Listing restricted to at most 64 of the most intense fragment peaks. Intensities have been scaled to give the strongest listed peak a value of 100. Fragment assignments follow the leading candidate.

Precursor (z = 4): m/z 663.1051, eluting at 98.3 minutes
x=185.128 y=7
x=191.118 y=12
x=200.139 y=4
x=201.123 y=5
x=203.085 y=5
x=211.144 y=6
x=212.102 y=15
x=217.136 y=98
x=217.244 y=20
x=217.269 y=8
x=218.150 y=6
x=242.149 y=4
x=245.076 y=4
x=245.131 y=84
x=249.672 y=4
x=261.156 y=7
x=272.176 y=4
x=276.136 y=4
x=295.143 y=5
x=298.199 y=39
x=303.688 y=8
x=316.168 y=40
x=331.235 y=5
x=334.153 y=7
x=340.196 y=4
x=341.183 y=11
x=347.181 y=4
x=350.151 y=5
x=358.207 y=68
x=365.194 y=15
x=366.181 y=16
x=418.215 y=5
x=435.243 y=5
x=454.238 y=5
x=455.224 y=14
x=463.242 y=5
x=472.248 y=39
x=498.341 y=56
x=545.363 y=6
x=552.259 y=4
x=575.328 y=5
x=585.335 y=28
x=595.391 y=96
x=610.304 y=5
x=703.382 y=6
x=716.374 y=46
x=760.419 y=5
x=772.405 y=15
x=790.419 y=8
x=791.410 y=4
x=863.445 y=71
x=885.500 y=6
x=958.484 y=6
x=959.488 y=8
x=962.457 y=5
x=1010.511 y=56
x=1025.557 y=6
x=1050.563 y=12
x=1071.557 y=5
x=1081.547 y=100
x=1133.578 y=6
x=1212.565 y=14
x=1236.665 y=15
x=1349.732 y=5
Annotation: y4+ (498.341) | y4++ (249.672) | y5+ (595.391) | y5++ (298.199) | y9+ (1025.557) | b3+ (365.194) | b5+ (575.328) | b6+ (703.382) | b7+ (790.419) | b9+ (1050.563) | b11+ (1349.732) | b3-H2O+ (347.181) | b7-H2O+ (772.405) | b8-H2O+ (885.500) | a2+ (200.139)
Rank 1: INHPIQSIFWIM(ox)KDDSLPPLIR
Match confidence: 0.90
Calculated monoisotopic mass: 2648.4149 Da | Precursor mass error: -8.9 ppm | Share of listed intensity explained: 23% | Protein match: phosphoenolpyruvate carboxykinase (ATP) (IGS65_001645, A0AAX1K3W5) | Protein's organism: Streptococcus mutans | Precursor neutral mass: 2648.391 Da

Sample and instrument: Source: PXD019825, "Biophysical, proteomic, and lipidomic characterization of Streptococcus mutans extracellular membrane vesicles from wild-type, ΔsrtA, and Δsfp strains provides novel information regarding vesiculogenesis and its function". The sample was obtained from Streptococcus mutans serotype C. Conditions of this sample: material: cytoplasmic membrane; medium: Terleckyj defined medium; genotype: wild type. The digest was prepared with trypsin. These spectra were measured on Q Exactive HF.